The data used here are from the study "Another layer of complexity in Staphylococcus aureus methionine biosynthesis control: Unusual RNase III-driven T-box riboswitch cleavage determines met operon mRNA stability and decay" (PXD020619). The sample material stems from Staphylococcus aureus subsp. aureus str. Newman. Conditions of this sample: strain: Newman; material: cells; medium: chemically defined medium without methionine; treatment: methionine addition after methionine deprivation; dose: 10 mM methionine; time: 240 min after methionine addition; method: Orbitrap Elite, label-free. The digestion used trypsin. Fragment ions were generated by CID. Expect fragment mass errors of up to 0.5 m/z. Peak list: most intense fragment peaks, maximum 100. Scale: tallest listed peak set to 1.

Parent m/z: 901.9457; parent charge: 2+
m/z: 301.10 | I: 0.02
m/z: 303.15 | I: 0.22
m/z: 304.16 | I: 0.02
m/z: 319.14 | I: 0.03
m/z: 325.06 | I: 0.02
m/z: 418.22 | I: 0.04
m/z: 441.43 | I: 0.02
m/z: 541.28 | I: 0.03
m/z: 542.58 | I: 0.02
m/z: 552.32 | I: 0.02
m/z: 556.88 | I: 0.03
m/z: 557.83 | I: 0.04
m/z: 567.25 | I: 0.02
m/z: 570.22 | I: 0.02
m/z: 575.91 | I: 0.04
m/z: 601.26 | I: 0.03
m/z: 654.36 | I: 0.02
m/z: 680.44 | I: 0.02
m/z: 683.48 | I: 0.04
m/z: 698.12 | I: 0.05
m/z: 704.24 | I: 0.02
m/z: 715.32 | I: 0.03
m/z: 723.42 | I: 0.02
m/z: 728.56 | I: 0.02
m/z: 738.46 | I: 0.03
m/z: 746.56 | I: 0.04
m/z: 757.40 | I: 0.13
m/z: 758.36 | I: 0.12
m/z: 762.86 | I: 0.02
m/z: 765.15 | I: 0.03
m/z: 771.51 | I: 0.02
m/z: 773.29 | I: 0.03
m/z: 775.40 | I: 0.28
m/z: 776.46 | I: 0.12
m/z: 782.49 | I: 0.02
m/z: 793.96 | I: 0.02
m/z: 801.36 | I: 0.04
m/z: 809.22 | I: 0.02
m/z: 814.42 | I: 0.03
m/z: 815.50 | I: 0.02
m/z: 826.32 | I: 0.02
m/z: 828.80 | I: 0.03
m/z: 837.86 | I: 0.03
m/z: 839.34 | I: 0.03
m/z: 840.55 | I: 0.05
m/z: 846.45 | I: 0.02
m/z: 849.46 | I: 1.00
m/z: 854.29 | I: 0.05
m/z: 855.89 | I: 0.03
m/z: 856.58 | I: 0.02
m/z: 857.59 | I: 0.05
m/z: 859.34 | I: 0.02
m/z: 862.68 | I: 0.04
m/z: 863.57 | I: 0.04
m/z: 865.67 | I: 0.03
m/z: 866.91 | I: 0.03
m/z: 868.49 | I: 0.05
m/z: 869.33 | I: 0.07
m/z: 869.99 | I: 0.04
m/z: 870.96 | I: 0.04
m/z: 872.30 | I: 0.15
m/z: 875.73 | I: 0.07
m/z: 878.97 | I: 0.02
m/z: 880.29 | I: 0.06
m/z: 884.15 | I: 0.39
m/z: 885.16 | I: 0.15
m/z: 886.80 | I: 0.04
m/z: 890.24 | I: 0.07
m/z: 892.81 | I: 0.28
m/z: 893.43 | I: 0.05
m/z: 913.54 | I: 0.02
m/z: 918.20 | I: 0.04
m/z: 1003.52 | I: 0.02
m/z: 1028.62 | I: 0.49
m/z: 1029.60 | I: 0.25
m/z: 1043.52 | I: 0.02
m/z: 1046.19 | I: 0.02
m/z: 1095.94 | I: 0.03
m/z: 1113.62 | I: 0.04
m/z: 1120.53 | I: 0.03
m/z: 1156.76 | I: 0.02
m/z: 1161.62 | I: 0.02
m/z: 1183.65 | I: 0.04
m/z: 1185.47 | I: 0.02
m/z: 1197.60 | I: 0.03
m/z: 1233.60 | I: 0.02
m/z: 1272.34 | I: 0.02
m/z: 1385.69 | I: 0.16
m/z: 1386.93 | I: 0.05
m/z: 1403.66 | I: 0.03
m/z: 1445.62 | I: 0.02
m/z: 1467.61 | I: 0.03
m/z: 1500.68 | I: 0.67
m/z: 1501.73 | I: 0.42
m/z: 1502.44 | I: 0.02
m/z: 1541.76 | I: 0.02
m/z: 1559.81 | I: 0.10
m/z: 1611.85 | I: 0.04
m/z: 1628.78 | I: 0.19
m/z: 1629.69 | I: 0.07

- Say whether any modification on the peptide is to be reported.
  None to report.

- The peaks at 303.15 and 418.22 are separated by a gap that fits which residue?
  Here the gap is 115.07, a match for aspartate (D) with its residue mass of 115.03.

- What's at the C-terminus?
  R (arginine).

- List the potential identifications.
  1. SRPQTIVMDQNDDKR | very high

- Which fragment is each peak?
  y2 at 303.15, y3 at 418.22, b5-H2O at 552.32, b6 at 683.48, y6-H2O at 757.40, y6 at 775.40, y6+i at 776.46, b7 at 782.49, y14-H2O²⁺ at 849.46, y7-H2O at 872.30, p-H2O²⁺ at 892.81, b8 at 913.54, b9 at 1028.62, b9+i at 1029.60, y9 at 1120.53, b12 at 1385.69, b13 at 1500.68, b13+i at 1501.73, y13-H2O at 1541.76, y13 at 1559.81, b14-NH3 at 1611.85, b14 at 1628.78, b14+i at 1629.69